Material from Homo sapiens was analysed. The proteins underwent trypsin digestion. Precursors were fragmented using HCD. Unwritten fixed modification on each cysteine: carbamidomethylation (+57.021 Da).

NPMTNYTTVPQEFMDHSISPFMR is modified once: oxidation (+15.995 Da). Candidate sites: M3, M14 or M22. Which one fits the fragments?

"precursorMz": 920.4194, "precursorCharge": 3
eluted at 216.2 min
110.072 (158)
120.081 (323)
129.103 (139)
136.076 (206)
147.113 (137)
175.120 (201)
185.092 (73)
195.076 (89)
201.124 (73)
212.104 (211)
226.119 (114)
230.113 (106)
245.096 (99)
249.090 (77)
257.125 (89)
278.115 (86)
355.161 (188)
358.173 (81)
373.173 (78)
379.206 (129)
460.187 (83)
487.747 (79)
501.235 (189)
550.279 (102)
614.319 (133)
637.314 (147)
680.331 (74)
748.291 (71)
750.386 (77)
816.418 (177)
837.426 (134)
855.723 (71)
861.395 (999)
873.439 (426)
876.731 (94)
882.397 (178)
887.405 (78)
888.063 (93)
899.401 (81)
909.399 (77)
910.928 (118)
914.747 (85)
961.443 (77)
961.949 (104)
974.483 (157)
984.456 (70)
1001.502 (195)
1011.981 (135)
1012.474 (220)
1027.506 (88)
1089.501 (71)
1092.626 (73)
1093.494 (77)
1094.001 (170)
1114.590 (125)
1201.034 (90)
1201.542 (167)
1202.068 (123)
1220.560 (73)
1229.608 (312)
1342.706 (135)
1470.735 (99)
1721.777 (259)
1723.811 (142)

The observation of y14(2+) at 861.395, y17(2+) at 1011.981 and y14 at 1721.777 is consistent with M3 and inconsistent with M14. What is seen for y14(2+) at 861.395, y8 at 974.483 and y14 at 1721.777 fits M3 and does not fit M22. Result: site M3, NPM[Oxidation]TNYTTVPQEFMDHSISPFMR.

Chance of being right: 99%
Fragment ions:
| m/z | ion |
|---|---|
| 175.120 | y1 |
| 550.279 | y4 |
| 637.314 | y5 |
| 750.386 | y6 |
| 837.426 | y7 |
| 974.483 | y8 |
| 487.747 | y8(2+) |
| 1089.501 | y9 |
| 1220.560 | y10 |
| 1721.777 | y14 |
| 861.395 | y14(2+) |
| 910.928 | y15(2+) |
| 961.443 | y16(2+) |
| 1011.981 | y17(2+) |
| 1093.494 | y18(2+) |
| 1201.034 | y20(2+) |
| 882.397 | y22(3+) |
| 212.104 | b2 |
| 460.187 | b4 |
| 195.076 | b2-NH3 |
| 914.747 | parent-NH3(3+) |
| 185.092 | SP internal |
| 201.124 | TV internal |
| 226.119 | PQ internal |
| 245.096 | PM[Oxidation] internal |
| 249.090 | M[Oxidation]T internal |
| 278.115 | NY internal |
| 355.161 | PQE internal |
| 110.072 | imm H |
| 120.081 | imm F |
| 136.076 | imm Y |
| 961.949 | y16(2+) M+1 |
| 1012.474 | y17(2+) M+1 |
| 1094.001 | y18(2+) M+1 |
| 1201.542 | y20(2+) M+1 |